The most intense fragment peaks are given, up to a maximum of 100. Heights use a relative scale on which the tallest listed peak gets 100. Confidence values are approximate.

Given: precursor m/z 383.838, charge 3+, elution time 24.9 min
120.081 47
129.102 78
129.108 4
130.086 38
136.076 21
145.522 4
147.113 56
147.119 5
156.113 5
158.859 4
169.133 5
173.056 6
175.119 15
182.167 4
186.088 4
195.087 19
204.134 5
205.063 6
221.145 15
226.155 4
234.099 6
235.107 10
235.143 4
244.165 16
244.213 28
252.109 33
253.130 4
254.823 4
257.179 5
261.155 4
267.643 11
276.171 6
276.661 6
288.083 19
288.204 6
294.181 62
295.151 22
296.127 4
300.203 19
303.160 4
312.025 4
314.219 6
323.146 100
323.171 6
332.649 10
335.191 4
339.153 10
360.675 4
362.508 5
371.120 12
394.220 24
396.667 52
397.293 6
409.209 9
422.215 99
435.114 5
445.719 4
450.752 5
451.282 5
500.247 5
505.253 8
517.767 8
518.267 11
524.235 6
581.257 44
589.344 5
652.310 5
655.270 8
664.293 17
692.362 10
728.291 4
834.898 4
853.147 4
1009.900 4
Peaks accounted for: 147.113 y1+, 294.181 y2+, 409.209 y3+, 524.235 y4+, 581.257 y5+, 728.291 y6+, 195.087 b2+, 252.109 b3+, 323.146 b4+, 422.215 b5+, 129.102 y1-H2O+, 130.086 y1-NH3+, 276.171 y2-H2O+, 664.293 y6-CH4SO+, 234.099 b3-H2O+, 505.253 b6-CH4SO+, 295.151 a4+, 394.220 a5+, 362.508 parent-CH4SO+++, 173.056 GD internal, 186.088 GGA internal, 205.063 M[+15.9949]G internal, 288.083 GDD internal, 120.081 Imm-F
Top candidate: HGGAVM[+15.9949]GDDFK - very high, 99%
Modified residues: oxidation on M6; Formula: C48H72N14O17S; Monoisotopic mass: 1148.4921 Da

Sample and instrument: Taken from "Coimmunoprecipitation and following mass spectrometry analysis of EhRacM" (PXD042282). The origin of the sample is Entamoeba histolytica HM-1:IMSS. Sample details: strain: HM-1:IMSS; material: trophozoites; genotype: HA-EhRacM overexpression; treatment: DSP crosslinking; medium: BIS medium; extract: anti-HA co-immunoprecipitation eluate. Peptides were generated by digestion with trypsin. Which instrument? Orbitrap Fusion Lumos.